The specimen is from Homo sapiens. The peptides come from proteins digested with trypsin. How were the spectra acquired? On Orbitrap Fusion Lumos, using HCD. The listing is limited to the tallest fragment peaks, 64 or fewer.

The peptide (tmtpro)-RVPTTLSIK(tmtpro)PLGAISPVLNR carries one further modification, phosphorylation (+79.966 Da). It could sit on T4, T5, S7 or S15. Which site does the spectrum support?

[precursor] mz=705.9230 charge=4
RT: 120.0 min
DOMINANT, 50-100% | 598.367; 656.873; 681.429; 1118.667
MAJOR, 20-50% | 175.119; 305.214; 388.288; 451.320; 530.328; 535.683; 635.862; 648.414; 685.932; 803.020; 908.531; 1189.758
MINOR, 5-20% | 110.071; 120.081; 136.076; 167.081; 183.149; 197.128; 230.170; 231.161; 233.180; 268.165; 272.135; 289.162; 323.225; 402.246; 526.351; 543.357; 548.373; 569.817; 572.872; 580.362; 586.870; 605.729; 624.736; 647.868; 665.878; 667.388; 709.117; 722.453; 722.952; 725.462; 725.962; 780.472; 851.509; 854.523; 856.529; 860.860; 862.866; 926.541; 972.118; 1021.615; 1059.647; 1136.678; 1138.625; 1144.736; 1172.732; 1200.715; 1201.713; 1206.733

The site turns out to be S15: (tmtpro)-RVPTTLSIK(tmtpro)PLGAIS(ph)PVLNR. b(7)²⁺ at 530.328, b(9)³⁺ at 535.683 and b(9)²⁺ at 803.020 can be explained by S15 but not by S7. b(7)²⁺ at 530.328, b(9)³⁺ at 535.683 and b(9)²⁺ at 803.020 can be matched with the modification on S15, but not with it on T5. There is a fit between b(7)²⁺ at 530.328, b(9)³⁺ at 535.683 and b(9)²⁺ at 803.020 and S15, and none between b(7)²⁺ at 530.328, b(9)³⁺ at 535.683 and b(9)²⁺ at 803.020 and T4.

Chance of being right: 0.99
Fragment matches: 1118.667 [y(11)-H3PO4]; 598.367 [y(5)]; 681.429 [prec-H3PO4⁴⁺]; 908.531 [y(9)-H3PO4]; 305.214 [cleaved tag]; 535.683 [b(9)³⁺]; 175.119 [y(1)]; 803.020 [b(9)²⁺]; 530.328 [b(7)²⁺]; 648.414 [b(13)³⁺]; 1144.736 [a(8)]; 624.736 [b(12)³⁺]; 1172.732 [b(8)]; 1201.713 [b(17)-NH3²⁺]; 402.246 [y(3)]; 605.729 [b(11)³⁺]; 780.472 [y(7)-H3PO4]; 667.388 [y(6)-H3PO4]; 1059.647 [b(7)]; 851.509 [y(8)-H3PO4]; 1021.615 [y(10)-H3PO4]; 543.357 [b(2)-NH3]; 586.870 [b(8)²⁺]; 289.162 [y(2)]; 972.118 [b(13)²⁺]; 272.135 [y(2)-NH3]; 231.161 [b(1)²⁺]; 268.165 [int PLG]; 197.128 [int VP]